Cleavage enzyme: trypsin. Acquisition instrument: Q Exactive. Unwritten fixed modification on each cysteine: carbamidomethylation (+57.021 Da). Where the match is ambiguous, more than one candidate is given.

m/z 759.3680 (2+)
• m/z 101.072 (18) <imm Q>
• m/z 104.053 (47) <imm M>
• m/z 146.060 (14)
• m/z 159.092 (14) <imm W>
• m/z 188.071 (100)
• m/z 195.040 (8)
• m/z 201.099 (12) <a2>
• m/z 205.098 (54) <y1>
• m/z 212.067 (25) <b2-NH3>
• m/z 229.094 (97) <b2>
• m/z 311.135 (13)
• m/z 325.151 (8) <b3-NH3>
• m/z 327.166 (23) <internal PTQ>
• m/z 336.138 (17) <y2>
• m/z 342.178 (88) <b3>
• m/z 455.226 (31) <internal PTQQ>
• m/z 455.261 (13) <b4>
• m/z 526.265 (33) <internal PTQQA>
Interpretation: NNLLAPTQQAMMW
Assignment confidence: 90%
Modified residues: none
Calculated monoisotopic mass: 1516.7167 Da
Precursor mass error: +3.2 ppm
Matched intensity: 78%
Bonds covered: 5 of 12
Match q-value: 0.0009
Precursor neutral mass: 1516.721 Da
Termini: one end was not made by the enzyme
Stretches of unproven order: A5-M11